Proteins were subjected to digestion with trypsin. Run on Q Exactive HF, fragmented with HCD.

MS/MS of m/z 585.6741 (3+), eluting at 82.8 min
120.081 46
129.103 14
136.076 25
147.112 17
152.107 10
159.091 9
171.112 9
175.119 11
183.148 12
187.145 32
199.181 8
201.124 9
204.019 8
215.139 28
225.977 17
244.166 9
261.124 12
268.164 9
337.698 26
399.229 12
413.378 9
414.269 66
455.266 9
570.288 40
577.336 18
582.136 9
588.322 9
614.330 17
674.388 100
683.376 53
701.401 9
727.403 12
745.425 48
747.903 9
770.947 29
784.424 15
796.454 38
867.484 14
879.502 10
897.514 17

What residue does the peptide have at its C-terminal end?
Lysine (K).

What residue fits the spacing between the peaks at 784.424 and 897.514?
The spacing of 113.090 matches leucine or isoleucine (L/I), whose residue mass is 113.084.

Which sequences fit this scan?
LTPPFLDLIAPYPAVK (confidence 99%)

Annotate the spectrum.
y1 +K	147.112
y4 +PAV	414.269
y5 +Y	577.336
y6 +P	674.388
y6^2	337.698
y7 +A	745.425
y14^2	770.947
b2 +LT	215.139
b7	784.424
b8 +L	897.514
y1-H2O	129.103
b8-H2O	879.502
a2	187.145
int(AV)	171.112
int(PY)	261.124
int(PAV)	268.164
int(PPFL)	455.266
int(PPFLDL)	683.376
imm F	120.081
imm Y	136.076